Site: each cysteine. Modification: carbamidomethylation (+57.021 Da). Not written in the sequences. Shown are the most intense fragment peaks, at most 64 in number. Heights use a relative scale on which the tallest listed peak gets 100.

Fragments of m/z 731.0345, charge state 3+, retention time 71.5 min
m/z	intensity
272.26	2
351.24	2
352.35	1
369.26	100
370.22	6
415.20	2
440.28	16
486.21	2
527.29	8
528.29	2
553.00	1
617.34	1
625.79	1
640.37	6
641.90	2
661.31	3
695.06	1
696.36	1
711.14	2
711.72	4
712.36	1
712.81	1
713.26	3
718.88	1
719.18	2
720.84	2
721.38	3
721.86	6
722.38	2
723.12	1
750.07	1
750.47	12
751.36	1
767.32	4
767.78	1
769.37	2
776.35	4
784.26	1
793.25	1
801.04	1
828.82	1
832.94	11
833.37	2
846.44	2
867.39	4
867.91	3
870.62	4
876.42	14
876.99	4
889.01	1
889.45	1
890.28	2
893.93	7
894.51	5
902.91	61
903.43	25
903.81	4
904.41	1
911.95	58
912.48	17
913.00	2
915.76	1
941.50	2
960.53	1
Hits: {"HALVDDVPSSTQATELSAPPR": "99%"}
Elemental formula: C93H151N27O34
Calculated monoisotopic mass: 2190.0917 Da
Mass error: -4.6 ppm
Explained intensity: 71%
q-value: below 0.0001
Marked peaks:
y3	369.26
b18-H2O++	902.91
b18++	911.95
y4	440.28
b17++	876.42
b7	750.47
b16++	832.94
y5	527.29
y6	640.37
y3 isotope	370.22
b15++	776.35
y8	870.62
b13++	661.31
y14++	721.38
y3-H2O	351.24
y7	769.37
y2	272.26
y9	941.50
y5 isotope	528.29
b7 isotope	751.36

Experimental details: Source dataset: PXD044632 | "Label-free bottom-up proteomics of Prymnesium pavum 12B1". Sample from Prymnesium parvum. Sample conditions: strain: 12B1; material: lyophilized cell pellet; extract: tryptic peptides (urea/SDS lysate). Proteins were cut into peptides with trypsin. Spectra were recorded on Orbitrap Fusion using CID fragmentation. Fragment m/z values are accurate only to about 0.5.